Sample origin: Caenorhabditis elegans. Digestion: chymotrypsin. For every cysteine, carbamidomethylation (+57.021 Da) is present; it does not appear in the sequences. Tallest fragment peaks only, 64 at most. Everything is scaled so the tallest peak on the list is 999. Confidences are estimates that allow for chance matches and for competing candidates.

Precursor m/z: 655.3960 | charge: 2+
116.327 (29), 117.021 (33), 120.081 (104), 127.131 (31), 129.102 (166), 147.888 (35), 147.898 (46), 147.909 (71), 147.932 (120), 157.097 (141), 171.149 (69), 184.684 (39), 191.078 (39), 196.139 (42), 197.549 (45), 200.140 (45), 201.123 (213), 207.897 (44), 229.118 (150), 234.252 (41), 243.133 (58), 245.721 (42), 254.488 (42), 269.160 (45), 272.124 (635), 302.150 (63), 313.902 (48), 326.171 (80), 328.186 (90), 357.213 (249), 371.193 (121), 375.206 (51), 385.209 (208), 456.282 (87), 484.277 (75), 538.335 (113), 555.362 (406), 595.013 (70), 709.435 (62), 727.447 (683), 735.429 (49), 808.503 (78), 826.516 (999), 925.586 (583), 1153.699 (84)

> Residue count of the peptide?
13 residues long.

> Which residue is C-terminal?
Leucine or isoleucine (L/I).

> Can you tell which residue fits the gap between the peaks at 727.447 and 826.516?
The gap equals 99.069 and corresponds to valine (V), which has a residue mass of 99.068.

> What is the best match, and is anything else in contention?
GVDIVVATPGRLL 0.99

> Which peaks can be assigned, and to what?
129.102 (a2), 157.097 (b2), 201.123 (internal DI-CO), 229.118 (internal DI), 272.124 (b3), 328.186 (internal VDI), 357.213 (a4), 385.209 (b4), 456.282 (a5), 484.277 (b5), 538.335 (y5-NH3), 555.362 (y5), 709.435 (y7-H2O), 727.447 (y7), 808.503 (y8-H2O), 826.516 (y8), 925.586 (y9), 1153.699 (y11)